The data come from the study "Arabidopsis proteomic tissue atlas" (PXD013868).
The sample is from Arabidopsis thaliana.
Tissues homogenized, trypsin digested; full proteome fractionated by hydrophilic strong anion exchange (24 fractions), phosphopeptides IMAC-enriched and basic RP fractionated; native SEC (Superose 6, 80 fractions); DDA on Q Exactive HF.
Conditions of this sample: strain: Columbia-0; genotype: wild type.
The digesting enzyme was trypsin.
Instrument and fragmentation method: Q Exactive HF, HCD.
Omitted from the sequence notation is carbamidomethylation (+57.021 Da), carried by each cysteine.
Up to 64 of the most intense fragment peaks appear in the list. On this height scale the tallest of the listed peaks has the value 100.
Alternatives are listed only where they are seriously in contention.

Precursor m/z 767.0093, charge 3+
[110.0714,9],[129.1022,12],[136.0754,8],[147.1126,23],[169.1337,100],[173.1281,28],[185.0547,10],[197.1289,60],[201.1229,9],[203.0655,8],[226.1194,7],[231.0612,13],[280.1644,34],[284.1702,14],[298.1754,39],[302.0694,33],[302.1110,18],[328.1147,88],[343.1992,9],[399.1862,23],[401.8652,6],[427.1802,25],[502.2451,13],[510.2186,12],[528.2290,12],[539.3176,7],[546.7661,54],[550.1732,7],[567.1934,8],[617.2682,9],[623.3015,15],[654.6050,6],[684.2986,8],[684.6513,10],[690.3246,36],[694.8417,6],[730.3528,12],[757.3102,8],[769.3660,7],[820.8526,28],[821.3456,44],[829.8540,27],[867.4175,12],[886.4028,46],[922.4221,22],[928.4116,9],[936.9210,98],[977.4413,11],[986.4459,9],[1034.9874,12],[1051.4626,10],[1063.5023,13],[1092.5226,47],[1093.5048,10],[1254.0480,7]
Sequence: DDPVTLQYCDPQHIDSMHK
Certainty: firm
Formula: C97H147N27O34S2
Matched intensity: 86%
Backbone bonds with an ion: 14 of 18
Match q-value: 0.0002
Residues the ladder does not order: C9-D10, P11-Q12, S16-M17
Ion assignments: 110.0714 is immonium H; 129.1022 is y1-H2O; 136.0754 is immonium Y; 147.1126 is y1; 169.1337 is internal PV-CO; 173.1281 is internal VT-CO; 197.1289 is internal PV; 201.1229 is internal VT; 203.0655 is a2; 226.1194 is internal PQ; 231.0612 is b2; 280.1644 is internal PVT-H2O; 284.1702 is y2; 298.1754 is internal PVT; 328.1147 is b3; 343.1992 is internal TLQ; 399.1862 is a4; 427.1802 is b4; 502.2451 is y4; 510.2186 is b5-H2O; 528.2290 is b5; 539.3176 is internal PVTLQ; 546.7661 is y9(2+); 617.2682 is y5; 623.3015 is b6-H2O; 684.2986 is y11(2+); 690.3246 is y17(3+); 730.3528 is y6; 757.3102 is y12-NH3(2+); 769.3660 is b7; 820.8526 is y13-H2O(2+); 821.3456 is y13-NH3(2+); 829.8540 is y13(2+); 867.4175 is y7; 886.4028 is y14(2+); 928.4116 is y15-NH3(2+); 936.9210 is y15(2+); 977.4413 is y16-H2O(2+); 986.4459 is y16(2+); 1034.9874 is y17(2+); 1092.5226 is y9